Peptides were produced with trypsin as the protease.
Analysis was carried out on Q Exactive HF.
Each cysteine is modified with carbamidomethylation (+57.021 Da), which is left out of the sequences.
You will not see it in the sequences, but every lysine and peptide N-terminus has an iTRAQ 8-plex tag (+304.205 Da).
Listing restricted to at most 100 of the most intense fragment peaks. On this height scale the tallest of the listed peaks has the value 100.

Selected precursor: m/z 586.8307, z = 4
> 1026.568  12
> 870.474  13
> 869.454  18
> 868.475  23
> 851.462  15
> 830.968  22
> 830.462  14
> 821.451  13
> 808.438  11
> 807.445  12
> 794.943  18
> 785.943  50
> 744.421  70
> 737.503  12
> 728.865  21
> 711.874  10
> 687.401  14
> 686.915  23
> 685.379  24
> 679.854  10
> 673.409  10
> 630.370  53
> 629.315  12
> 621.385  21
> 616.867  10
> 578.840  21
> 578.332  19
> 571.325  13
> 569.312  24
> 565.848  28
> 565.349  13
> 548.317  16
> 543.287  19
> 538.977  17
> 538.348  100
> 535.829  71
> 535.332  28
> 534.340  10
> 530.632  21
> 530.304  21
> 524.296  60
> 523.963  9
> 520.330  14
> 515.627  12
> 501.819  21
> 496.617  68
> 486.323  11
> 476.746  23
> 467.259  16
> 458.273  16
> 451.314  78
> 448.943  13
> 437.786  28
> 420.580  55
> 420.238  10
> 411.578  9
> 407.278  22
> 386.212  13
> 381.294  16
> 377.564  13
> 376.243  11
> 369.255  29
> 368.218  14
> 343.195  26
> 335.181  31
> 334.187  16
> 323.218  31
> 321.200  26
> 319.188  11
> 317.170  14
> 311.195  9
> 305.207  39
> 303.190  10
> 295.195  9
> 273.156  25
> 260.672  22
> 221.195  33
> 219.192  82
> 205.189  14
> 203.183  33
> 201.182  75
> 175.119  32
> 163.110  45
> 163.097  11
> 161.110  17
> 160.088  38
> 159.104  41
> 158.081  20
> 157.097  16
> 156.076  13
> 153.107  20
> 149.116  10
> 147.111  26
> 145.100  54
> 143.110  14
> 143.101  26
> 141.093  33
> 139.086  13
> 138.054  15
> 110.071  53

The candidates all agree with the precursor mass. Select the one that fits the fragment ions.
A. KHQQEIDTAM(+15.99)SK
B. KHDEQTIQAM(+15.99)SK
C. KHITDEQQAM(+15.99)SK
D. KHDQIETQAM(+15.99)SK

Final answer: A, KHQQEIDTAM(+15.99)SK. Matched b and y ions per candidate: 20 for A, 10 for B, 10 for C and 10 for D.

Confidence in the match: 99%
Peak identities: 110.071 H immonium, 260.672 y2-H2O 2+, 311.195 y3-CH4SO 2+, 334.187 y3-H2O 2+, 343.195 y3 2+, 369.255 b1 2+, 377.564 b4 3+, 420.238 y5-H2O 2+, 420.580 b5 3+, 437.786 b2 2+, 451.314 y1, 458.273 b6 3+, 496.617 b7 3+, 501.819 b3 2+, 520.330 y2-H2O, 530.304 b8 3+, 538.348 y2, 543.287 y7 2+, 565.848 b4 2+, 621.385 y3-CH4SO, 630.370 b5 2+, 685.379 y3, 686.915 b6 2+, 737.503 b1, 744.421 b7 2+, 785.943 b8-H2O 2+, 794.943 b8 2+, 821.451 b9-H2O 2+, 830.462 b9 2+, 830.968 b9 2+ M+1